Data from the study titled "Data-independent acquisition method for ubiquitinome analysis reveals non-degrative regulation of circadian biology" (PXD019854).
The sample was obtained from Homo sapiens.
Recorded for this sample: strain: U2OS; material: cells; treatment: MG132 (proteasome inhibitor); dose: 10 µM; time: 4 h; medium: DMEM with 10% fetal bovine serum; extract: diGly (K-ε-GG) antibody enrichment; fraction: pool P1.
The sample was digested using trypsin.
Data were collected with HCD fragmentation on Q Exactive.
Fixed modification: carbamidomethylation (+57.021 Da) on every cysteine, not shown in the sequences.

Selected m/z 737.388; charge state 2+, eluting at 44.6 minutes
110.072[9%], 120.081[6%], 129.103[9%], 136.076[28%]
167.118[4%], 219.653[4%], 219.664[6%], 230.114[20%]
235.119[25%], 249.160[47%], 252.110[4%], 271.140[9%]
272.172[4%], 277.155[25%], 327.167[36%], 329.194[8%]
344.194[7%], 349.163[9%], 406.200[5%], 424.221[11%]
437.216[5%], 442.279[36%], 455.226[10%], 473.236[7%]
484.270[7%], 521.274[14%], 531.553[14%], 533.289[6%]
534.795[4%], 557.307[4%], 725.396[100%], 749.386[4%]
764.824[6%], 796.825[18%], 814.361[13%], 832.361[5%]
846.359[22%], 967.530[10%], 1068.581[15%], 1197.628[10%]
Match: YLETK[GG]PADLGPR 99%
Monoisotopic mass: 1472.7623 Da
Matched intensity: 56%
Bonds covered: 8 of 11
Neutral mass: 1472.761 Da
Residues the ladder does not order: Y1-L2, P6-A7, P11-R12
Assignments: y7 725.396, a2 249.160, y4 442.279, immonium Y 136.076, b2 277.155, y9 1068.581, y10 1197.628, y8 967.530, internal ETK[GG]-H2O 455.226, y3 329.194, internal ETK[GG] 473.236, internal TK[GG] 344.194, y8^2+ 484.270, b3 406.200, y9^2+ 534.795, y5 557.307, y2 272.172, b5 749.386